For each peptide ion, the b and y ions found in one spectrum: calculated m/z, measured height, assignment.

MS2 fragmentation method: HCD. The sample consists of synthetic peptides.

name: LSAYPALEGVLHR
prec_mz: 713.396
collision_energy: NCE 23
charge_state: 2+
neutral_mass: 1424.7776
mz: [175.1190,201.1234,272.1605,312.1779,425.2619,435.2238,496.2878,524.3303,532.2766,577.8195,581.3518,603.3137,613.3380,656.8541,710.3944,716.3978,823.4785,845.4404,894.5156,902.4618,991.5684,1001.5302,1114.6143,1154.6317,1225.6688,1251.6732,1312.7008]
intensity: [4,3,16,4,6,23,55,1,2,25,10,3,18,11,11,4,5,3,6,1,100,1,1,3,3,3,1]
ion: ["y1","b2","b3","y2","y3","b4","y9++","y4","b5","y10++","y5","b6","y11++","y12++","y6","b7","y7","b8","y8","b9","y9","b10","b11","y10","y11","b12","y12"]

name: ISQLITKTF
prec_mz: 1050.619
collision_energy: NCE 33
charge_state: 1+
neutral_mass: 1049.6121
mz: [267.1339,329.1819,395.2289,442.2660,496.2766,555.3501,609.3607,656.3978,722.4447,885.5404,937.5353]
intensity: [3,85,15,100,23,19,10,10,5,32,3]
ion: ["y2","b3","y3","b4","y4","b5","y5","b6","y6","b8","y8"]

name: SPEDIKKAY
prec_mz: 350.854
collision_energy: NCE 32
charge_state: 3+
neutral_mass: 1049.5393
mz: [182.0812,185.0921,253.1183,311.6998,314.1347,369.2133,381.2133,429.1616,433.7346,482.2609,509.3082,622.3923,737.4192,866.4618]
intensity: [53,20,15,65,8,5,59,19,8,25,100,9,14,17]
ion: ["y1","b2","y2","y5++","b3","y6++","y3","b4","y7++","y8++","y4","y5","y6","y7"]

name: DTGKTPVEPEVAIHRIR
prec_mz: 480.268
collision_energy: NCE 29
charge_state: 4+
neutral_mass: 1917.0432
mz: [175.1190,217.0819,222.6557,252.1266,288.2030,288.8557,291.1852,300.6530,347.7272,350.1872,364.2209,383.2458,402.1983,407.2350,414.7085,432.7800,444.3041,463.2349,472.6088,497.3012,503.2460,506.2913,545.8276,548.9896,567.9968,581.3630,600.2988,601.6794,610.3489,659.8831,694.4471,699.3672,708.4095,758.9333,765.4842,828.4098,864.5526]
intensity: [3,7,1,1,1,1,1,6,1,1,40,5,2,1,1,13,1,1,2,12,6,2,100,1,3,1,4,1,15,2,1,7,13,5,1,2,1]
ion: ["y1","b2","y3++","b5++","y2","y7+++","y4++","b6++","y5++","b7++","y9+++","y6++","b4","y10+++","b8++","y7++","y3","b9++","y12+++","y8++","b5","y13+++","y9++","y14+++","y15+++","y4","b6","y16+++","y10++","y11++","y5","b7","y12++","y13++","y6","b8","y7"]

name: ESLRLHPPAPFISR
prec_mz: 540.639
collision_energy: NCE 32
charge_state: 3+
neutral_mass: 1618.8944
mz: [175.1190,310.1818,345.7003,368.7086,375.2350,394.2267,417.2350,442.7531,465.7614,486.2671,501.2800,522.3035,599.3511,619.3562,623.3406,679.8826,690.3933,702.4172,736.4100,745.9332,787.4461,884.4988,1001.5527]
intensity: [5,16,12,14,4,14,10,97,3,5,11,6,7,47,2,1,16,1,100,2,56,13,4]
ion: ["y1","y5++","y6++","b6++","y3","y7++","b7++","y8++","b8++","b4","b9++","y4","b5","y5","b11++","b12++","y6","y12++","b6","y13++","y7","y8","b9"]

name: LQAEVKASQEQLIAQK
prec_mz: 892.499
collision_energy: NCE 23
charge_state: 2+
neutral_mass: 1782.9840
mz: [242.1499,275.1714,313.1870,346.2085,442.2296,459.2926,541.2980,663.3566,669.3930,671.8881,719.8986,740.4301,771.9279,819.4465,827.4622,829.4778,835.9572,1044.5684,1084.5634,1115.6055,1243.7004,1325.7059,1342.7689,1438.7900,1471.8115,1509.8271,1542.8486]
intensity: [38,14,12,85,20,23,45,21,21,21,21,34,71,22,19,14,25,61,15,100,72,26,35,94,14,33,16]
ion: ["b2","y2","b3","y3","b4","y4","b5","b12++","b6","y12++","b13++","b7","y14++","b15++","b8","y7","y15++","y9","b10","y10","y11","b12","y12","b13","y13","b14","y14"]

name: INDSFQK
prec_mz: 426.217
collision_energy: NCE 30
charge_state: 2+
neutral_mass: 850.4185
mz: [147.1128,228.1343,275.1714,369.6745,422.2398,509.2718,624.2988,738.3417]
intensity: [25,12,7,6,10,17,36,100]
ion: ["y1","b2","y2","y6++","y3","y4","y5","y6"]

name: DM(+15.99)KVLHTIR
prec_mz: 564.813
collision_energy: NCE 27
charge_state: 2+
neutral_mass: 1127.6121
mz: [175.1190,263.0696,288.2030,369.7347,389.2507,391.1646,433.7822,490.2330,507.2999,526.3096,603.3171,639.3937,738.4621,740.3760,841.4236,866.5571,954.5077]
intensity: [12,23,5,2,17,12,37,22,100,40,10,73,53,6,2,27,3]
ion: ["y1","b2","y2","y6++","y3","b3","y7++","b4","y8++","y4","b5","y5","y6","b6","b7","y7","b8"]

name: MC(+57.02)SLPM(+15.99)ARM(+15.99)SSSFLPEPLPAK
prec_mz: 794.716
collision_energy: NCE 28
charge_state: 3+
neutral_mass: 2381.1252
mz: [147.1128,292.0784,315.2027,376.2211,379.1104,492.1945,525.3395,751.4349,864.5189,945.9763,1002.5182,1046.0343,1098.6194,1126.0496,1272.6835,1631.7048]
intensity: [12,25,100,12,19,5,55,92,14,85,14,61,18,15,18,5]
ion: ["y1","b2","y3","y7++","b3","b4","y5","y7","y8","y17++","y18++","y19++","y10","y20++","y12","b14"]

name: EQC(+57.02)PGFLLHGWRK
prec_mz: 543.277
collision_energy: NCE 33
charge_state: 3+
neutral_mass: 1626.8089
mz: [147.1128,258.1085,303.2139,342.1904,398.7325,418.1391,455.2745,489.2932,528.8087,546.3147,557.3195,605.8458,683.3736,685.8611,796.4576,909.5417,1056.6101,1113.6316]
intensity: [13,6,2,12,2,2,10,1,10,30,24,100,39,24,25,11,3,6]
ion: ["y1","b2","y2","y5++","y6++","b3","y7++","y3","y8++","y4","y9++","y10++","y5","y11++","y6","y7","y8","y9"]

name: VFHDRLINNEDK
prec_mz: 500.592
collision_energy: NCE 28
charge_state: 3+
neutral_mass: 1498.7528
mz: [147.1128,247.1441,262.1397,328.1692,384.2030,384.7112,391.1823,441.2532,498.2747,501.2724,505.2253,555.2961,558.7858,619.2682,619.8174,627.3153,677.3309,700.8495,732.3522,768.4152,845.4363,881.4992]
intensity: [7,6,13,1,5,3,1,1,2,15,1,4,19,8,5,100,4,48,1,2,1,2]
ion: ["y1","b2","y2","b5++","b3","b6++","y3","b7++","b8++","y8++","y4","b9++","y9++","y5","b10++","y10++","b11++","y11++","y6","b6","y7","b7"]